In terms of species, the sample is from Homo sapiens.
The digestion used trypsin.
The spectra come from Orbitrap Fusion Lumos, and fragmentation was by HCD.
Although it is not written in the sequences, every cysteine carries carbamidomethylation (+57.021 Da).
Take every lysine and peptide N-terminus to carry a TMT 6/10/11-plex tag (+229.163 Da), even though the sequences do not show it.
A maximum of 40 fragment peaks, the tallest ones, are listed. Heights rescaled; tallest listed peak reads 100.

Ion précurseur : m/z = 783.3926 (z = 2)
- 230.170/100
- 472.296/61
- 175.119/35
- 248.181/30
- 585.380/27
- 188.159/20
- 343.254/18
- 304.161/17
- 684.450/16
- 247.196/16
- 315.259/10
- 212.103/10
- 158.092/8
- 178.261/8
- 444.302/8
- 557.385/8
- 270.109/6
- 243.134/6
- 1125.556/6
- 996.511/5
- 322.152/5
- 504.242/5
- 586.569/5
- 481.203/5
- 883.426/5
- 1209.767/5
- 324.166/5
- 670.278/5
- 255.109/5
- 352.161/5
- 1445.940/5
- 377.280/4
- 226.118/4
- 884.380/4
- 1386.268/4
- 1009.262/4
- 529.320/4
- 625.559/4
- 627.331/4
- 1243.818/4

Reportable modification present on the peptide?
Yes. The peptide carries the following: phosphorylation on S7.

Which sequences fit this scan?
#1 LEIVPNS[Phospho]AEER [firm, 99%]

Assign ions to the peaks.
ion	m/z
y1-NH3+	158.092
y1+	175.119
int(PN)	212.103
whole tag	230.170
int(EI)	243.134
y2+	304.161
a1+	315.259
b1+	343.254
a2+	444.302
b2+	472.296
y4+	504.242
a3+	557.385
b3+	585.380
b4+	684.450
y8-H3PO4+	883.426
y9-H3PO4+	996.511
y10-H3PO4+	1125.556